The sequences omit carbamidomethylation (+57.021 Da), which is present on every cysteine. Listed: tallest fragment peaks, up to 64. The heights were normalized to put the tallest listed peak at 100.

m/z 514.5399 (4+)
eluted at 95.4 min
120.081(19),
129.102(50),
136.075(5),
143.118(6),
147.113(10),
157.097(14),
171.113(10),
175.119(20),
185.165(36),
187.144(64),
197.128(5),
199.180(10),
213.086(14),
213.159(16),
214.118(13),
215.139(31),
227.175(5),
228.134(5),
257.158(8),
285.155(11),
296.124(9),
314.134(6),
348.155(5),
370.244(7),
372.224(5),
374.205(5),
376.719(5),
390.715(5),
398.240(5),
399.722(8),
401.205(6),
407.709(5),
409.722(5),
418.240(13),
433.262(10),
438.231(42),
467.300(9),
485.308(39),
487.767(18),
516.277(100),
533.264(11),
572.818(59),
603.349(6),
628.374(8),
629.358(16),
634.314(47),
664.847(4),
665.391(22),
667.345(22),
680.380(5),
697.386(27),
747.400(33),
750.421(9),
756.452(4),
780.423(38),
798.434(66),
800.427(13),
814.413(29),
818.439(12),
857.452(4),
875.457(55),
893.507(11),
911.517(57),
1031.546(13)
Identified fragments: 129.10 -> internal-GV-CO; 143.12 -> internal-LG-CO; 157.10 -> internal-GV; 171.11 -> internal-LG; 175.12 -> y1; 187.14 -> internal-TL-CO; 197.13 -> internal-TL-H2O; 199.18 -> internal-LL-CO; 213.09 -> internal-PD; 214.12 -> internal-GVG; 215.14 -> internal-TL; 227.18 -> internal-LL; 228.13 -> internal-VGA; 285.16 -> internal-GVGA; 296.12 -> internal-PDT-H2O; 314.13 -> internal-PDT; 372.22 -> b4; 374.21 -> y6++; 390.72 -> b8-H2O++; 399.72 -> b8++; 401.21 -> y7-NH3++; 409.72 -> y7++; 418.24 -> y3; 438.23 -> y8++; 467.30 -> b5-H2O; 485.31 -> b5; 487.77 -> y9++; 516.28 -> y10++; 533.26 -> y4; 572.82 -> y11++; 629.36 -> y12++; 634.31 -> y5; 697.39 -> b7; 747.40 -> y6; 780.42 -> b8-H2O; 798.43 -> b8; 800.43 -> y7-H2O; 818.44 -> y7; 857.45 -> y8-H2O; 875.46 -> y8; 893.51 -> b9-H2O; 911.52 -> b9; 1031.55 -> y10
Assignment: KGVSLPDTLLGVGALTDKDR
Est. probability: 0.99
Modifications: none | Chemical formula: C89H155N25O30 | Theoretical neutral mass: 2054.1372 Da | Precursor error: -3.2 ppm | Bond coverage: 14 of 19

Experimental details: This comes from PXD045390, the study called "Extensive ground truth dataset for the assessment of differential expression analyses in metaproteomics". Digestion protease: trypsin. Which instrument and fragmentation? Orbitrap Exploris 480 and HCD.